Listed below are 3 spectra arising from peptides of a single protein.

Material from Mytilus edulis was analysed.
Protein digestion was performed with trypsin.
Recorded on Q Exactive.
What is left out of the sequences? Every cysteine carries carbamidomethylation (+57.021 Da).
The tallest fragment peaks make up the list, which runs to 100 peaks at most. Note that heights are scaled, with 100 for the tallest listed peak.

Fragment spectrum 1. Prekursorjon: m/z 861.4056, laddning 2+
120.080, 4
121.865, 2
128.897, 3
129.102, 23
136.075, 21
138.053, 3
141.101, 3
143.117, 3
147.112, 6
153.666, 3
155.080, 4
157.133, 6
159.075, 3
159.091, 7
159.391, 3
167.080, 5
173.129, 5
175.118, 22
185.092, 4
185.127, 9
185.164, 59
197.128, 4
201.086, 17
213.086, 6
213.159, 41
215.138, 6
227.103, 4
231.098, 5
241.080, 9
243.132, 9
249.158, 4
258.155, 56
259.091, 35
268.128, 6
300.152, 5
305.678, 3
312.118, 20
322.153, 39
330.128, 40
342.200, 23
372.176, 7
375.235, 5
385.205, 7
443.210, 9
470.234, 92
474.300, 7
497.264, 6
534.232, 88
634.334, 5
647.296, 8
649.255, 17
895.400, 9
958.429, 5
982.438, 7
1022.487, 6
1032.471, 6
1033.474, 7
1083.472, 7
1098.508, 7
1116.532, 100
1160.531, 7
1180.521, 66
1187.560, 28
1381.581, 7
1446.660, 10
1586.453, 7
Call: VIEEAPSTFVDPDM(ox)R - firm, 99%
Peak labels:
- y(1)+, 175.12
- y(2)+, 322.15
- y(4)+, 534.23
- y(5)+, 649.26
- y(7)+, 895.40
- y(9)+, 1083.47
- y(10)+, 1180.52
- b(2)+, 213.16
- b(3)+, 342.20
- y(2)-CH4SO+, 258.16
- y(4)-CH4SO+, 470.23
- y(10)-CH4SO+, 1116.53
- y(11)-CH4SO+, 1187.56
- a(2)+, 185.16
- internal EEA-H2O, 312.12
- internal EEA, 330.13
- internal IEE, 372.18
- internal IEEA, 443.21
- internal PSTFVD, 647.30
- F immonium, 120.08

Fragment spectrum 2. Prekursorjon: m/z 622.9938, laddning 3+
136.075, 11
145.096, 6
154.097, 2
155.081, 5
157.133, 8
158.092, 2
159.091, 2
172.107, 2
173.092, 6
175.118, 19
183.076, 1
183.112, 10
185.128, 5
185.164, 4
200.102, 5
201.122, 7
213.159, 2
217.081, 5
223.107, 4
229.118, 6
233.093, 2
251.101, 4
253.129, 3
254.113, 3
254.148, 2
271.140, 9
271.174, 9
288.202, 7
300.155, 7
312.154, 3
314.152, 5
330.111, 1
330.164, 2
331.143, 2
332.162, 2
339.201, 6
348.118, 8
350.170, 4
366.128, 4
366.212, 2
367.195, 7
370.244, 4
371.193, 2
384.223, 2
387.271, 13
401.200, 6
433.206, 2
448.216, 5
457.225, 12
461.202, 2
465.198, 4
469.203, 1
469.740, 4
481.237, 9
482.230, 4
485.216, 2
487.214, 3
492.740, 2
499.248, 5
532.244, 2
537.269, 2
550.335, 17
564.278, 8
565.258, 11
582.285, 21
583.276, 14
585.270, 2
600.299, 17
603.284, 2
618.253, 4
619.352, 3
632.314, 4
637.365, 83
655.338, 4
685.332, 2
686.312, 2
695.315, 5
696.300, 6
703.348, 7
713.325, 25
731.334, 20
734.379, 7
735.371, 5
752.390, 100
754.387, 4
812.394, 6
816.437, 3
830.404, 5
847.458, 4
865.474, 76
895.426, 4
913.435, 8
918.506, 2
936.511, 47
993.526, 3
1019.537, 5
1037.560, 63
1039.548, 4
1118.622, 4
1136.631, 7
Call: QAALDTMVTALDSYVIR - firm, 99%
Peak labels:
- y(1)+, 175.12
- y(2)+, 288.20
- y(3)+, 387.27
- y(4)+, 550.34
- y(5)+, 637.37
- y(6)+, 752.39
- y(7)+, 865.47
- y(8)+, 936.51
- y(9)+, 1037.56
- y(10)+, 1136.63
- b(2)+, 200.10
- b(3)+, 271.14
- b(4)+, 384.22
- b(5)+, 499.25
- b(6)+, 600.30
- b(7)+, 731.33
- b(8)+, 830.40
- y(1)-NH3+, 158.09
- y(2)-NH3+, 271.17
- y(3)-NH3+, 370.24
- y(5)-H2O+, 619.35
- y(6)-H2O+, 734.38
- y(6)-NH3+, 735.37
- y(7)-H2O+, 847.46
- y(8)-H2O+, 918.51
- y(10)-H2O+, 1118.62
- b(2)-NH3+, 183.08
- b(3)-H2O+, 253.13
- b(3)-NH3+, 254.11
- b(4)-H2O+, 366.21
- b(4)-NH3+, 367.20
- b(5)-H2O+, 481.24
- b(6)-H2O+, 582.29
- b(6)-NH3+, 583.28
- b(7)-H2O+, 713.33
- b(8)-H2O+, 812.39
- b(9)-H2O+, 913.44
- a(2)+, 172.11
- internal TA-CO, 145.10
- internal TA-H2O, 155.08
- internal AL-CO, 157.13
- internal TA, 173.09
- internal VT-H2O, 183.11
- internal AL, 185.13
- internal VI-CO, 185.16
- internal VT, 201.12
- internal VI, 213.16
- internal DT, 217.08
- internal SY-CO, 223.11
- internal LD, 229.12
- internal TM, 233.09
- internal SY, 251.10
- internal ALD, 300.16
- internal LDT-H2O, 312.15
- internal TMV-H2O, 314.15
- internal DTM-H2O, 330.11
- internal LDT, 330.16
- internal TMV, 332.16
- internal DTM, 348.12
- internal SYV, 350.17
- internal DSY, 366.13
- internal AALD, 371.19
- internal ALDT, 401.20
- internal LDTM, 461.20
- internal DSYV, 465.20
- Y immonium, 136.08

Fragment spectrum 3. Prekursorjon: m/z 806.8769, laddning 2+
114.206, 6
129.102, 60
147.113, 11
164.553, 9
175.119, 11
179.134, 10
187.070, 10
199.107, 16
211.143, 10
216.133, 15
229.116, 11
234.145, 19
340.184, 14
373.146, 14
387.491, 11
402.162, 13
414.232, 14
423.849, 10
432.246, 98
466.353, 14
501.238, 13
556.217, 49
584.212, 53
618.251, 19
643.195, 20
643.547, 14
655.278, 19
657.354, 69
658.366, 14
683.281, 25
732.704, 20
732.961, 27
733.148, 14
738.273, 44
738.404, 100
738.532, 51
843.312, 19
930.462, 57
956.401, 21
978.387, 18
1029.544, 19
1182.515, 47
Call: MADEHVCIGPAPTSK - firm, 99%
Peak labels:
- y(1)+, 147.11
- y(2)+, 234.15
- y(4)+, 432.25
- y(7)+, 657.35
- y(9)+, 930.46
- y(10)+, 1029.54
- b(5)+, 584.21
- b(6)+, 683.28
- b(7)+, 843.31
- b(8)+, 956.40
- y(1)-H2O+, 129.10
- y(2)-H2O+, 216.13
- y(4)-H2O+, 414.23
- a(5)+, 556.22

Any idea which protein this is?
propionyl-CoA carboxylase (MEDL_16822, A0A8S3R5Q7).

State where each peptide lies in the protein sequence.
MADEHVCIGPAPTSK (58-72), VIEEAPSTFVDPDMR (252-266), QAALDTMVTALDSYVIR (393-409).

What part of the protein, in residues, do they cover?
8% coverage, from 47 of 617 residues.